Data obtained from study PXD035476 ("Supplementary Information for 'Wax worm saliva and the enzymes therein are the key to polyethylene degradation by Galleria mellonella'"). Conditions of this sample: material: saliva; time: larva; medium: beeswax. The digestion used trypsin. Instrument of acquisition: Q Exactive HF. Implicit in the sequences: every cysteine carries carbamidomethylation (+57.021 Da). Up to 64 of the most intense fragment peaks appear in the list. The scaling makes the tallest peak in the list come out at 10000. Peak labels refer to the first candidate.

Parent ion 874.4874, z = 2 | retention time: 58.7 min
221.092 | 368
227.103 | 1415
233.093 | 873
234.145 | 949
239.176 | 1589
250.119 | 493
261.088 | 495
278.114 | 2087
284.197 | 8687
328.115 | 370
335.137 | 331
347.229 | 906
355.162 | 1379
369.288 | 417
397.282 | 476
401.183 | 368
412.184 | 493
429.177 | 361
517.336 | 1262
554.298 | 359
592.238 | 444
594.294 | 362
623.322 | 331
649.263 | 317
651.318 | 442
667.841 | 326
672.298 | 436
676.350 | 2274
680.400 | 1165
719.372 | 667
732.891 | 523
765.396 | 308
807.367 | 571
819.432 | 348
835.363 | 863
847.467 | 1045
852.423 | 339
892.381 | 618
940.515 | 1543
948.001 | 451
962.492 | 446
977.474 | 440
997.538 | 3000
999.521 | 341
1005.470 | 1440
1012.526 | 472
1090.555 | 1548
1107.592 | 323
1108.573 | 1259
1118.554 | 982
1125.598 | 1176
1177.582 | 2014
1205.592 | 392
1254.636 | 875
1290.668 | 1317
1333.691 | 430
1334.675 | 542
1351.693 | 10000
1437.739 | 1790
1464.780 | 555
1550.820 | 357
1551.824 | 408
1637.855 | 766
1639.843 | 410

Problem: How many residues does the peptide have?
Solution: 16 residues.

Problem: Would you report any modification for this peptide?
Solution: None.

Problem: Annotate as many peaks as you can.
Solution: y2 at 234.145, y3 at 347.229, y5 at 517.336, y6 at 680.400, y8 at 940.515, y9 at 997.538, y10 at 1125.598, y11 at 1254.636, y12 at 1351.693, y12^2+ at 676.350, y13 at 1464.780, y13^2+ at 732.891, b3 at 284.197, b4 at 397.282, y10-H2O at 1107.592, y10-NH3 at 1108.573, y10-H2O^2+ at 554.298, y12-H2O at 1333.691, y12-NH3 at 1334.675, y12-NH3^2+ at 667.841, a4 at 369.288, internal-YG at 221.092, internal-PE at 227.103, internal-PEQ at 355.162, internal-PEQG at 412.184, internal-PYYGI at 594.294, internal-PEQGPY at 672.298

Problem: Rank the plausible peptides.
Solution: GLIIPEQGPYYGILSK
Match confidence: confident, 99%

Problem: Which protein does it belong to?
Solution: Arylphorin (LOC113516268, Q24995), residues 187 to 202.